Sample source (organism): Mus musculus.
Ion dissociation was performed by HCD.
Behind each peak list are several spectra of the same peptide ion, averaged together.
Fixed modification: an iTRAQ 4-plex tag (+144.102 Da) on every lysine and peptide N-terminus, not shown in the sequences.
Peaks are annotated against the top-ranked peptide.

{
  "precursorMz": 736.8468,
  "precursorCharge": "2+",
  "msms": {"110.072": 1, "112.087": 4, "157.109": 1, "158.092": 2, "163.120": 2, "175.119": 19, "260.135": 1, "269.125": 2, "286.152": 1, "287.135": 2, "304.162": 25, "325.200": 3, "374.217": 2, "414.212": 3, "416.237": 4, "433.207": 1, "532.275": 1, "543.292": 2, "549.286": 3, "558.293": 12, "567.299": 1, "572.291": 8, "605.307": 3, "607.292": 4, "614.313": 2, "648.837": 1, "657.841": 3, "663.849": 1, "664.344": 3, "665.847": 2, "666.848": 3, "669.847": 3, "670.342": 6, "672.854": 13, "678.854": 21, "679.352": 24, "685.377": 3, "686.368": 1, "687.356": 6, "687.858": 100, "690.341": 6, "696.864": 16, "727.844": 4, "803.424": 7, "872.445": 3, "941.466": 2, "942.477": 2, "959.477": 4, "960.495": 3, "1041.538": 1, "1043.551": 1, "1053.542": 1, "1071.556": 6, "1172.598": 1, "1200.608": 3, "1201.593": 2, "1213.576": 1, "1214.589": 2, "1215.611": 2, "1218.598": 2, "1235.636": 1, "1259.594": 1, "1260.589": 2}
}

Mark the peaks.
112.087 -> imm R-NH3, 157.109 -> y1-H2O, 158.092 -> y1-NH3, 175.119 -> y1, 260.135 -> b1, 286.152 -> y2-H2O, 287.135 -> y2-NH3, 304.162 -> y2, 416.237 -> b2, 433.207 -> y3, 532.275 -> y4, 558.293 -> y10-H3PO4^2, 572.291 -> b4-H3PO4, 607.292 -> y10^2, 685.377 -> b5-H3PO4, 686.368 -> b5-H3PO4 isotope, 687.858 -> p-H3PO4^2, 690.341 -> y6, 727.844 -> p-H2O^2, 803.424 -> y7, 872.445 -> y8-H3PO4, 959.477 -> y9-H3PO4, 960.495 -> y9-H3PO4 isotope, 1071.556 -> b9-H3PO4, 1200.608 -> b10-H3PO4, 1201.593 -> b10-H3PO4 isotope, 1213.576 -> y10, 1214.589 -> y10 isotope, 1215.611 -> y10 2nd isotope

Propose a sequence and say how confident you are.
DRSS[Phospho]IGTVEER
Probability correct: 0.85
Runners-up: DRS[Phospho]SIGTVEER, probability 0.15
The fragments leave the site open.

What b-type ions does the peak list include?
b1 and b2.

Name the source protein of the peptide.
Sesquipedalian-2 (Pheta2, Q14B98), residues 178 to 188.